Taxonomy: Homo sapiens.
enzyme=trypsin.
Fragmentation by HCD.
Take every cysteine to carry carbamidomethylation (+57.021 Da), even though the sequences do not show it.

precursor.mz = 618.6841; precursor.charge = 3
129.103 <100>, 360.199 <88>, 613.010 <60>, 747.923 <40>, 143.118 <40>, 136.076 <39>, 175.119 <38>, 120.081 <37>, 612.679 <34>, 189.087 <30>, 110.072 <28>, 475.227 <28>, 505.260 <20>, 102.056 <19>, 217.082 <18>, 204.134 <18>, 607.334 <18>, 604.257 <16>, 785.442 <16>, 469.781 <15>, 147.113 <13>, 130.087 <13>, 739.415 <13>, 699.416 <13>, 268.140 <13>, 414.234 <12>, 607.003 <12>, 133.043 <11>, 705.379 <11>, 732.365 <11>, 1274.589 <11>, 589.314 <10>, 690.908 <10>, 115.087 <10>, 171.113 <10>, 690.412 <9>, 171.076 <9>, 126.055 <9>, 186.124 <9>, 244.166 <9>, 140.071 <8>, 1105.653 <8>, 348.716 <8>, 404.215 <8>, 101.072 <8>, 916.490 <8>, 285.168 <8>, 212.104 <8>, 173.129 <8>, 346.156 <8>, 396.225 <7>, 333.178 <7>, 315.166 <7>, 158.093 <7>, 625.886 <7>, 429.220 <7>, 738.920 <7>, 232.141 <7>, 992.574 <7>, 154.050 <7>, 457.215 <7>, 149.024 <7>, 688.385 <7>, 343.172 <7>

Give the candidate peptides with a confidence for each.
QRLAARLEALKEN(+0.98)GGAR (confidence 0.99)

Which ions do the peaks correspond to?
y1 +R 175.119
y4 +GGA 360.199
y5 +N(+0.98) 475.227
y7 +KE 732.365
y9 +AL 916.490
y15^2+ 785.442
b2 +QR 285.168
b6^2+ 348.716
b8^2+ +LE 469.781
b11^2+ +ALK 625.886
b12^2+ +E 690.412
b13^2+ +N(+0.98) 747.923
y1-NH3 158.093
y4-NH3 343.172
b2-NH3 268.140
b9-NH3 992.574
b10-NH3 1105.653
b13-H2O^2+ 738.920
b13-NH3^2+ 739.415
a1 101.072
precursor-H2O^3+ 612.679
precursor-NH3^3+ 613.010
E immonium 102.056
b12^2+ isotope 690.908

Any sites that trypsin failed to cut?
3 in total, after R2, R6 and K11.

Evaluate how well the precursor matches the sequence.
+3.9 ppm, based on a calculated m/z of 618.6817.

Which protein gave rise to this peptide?
Apolipoprotein A-I (APOA1, P02647), residues 196 to 212.

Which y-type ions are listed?
y1, y4, y5, y7, y9 and y15.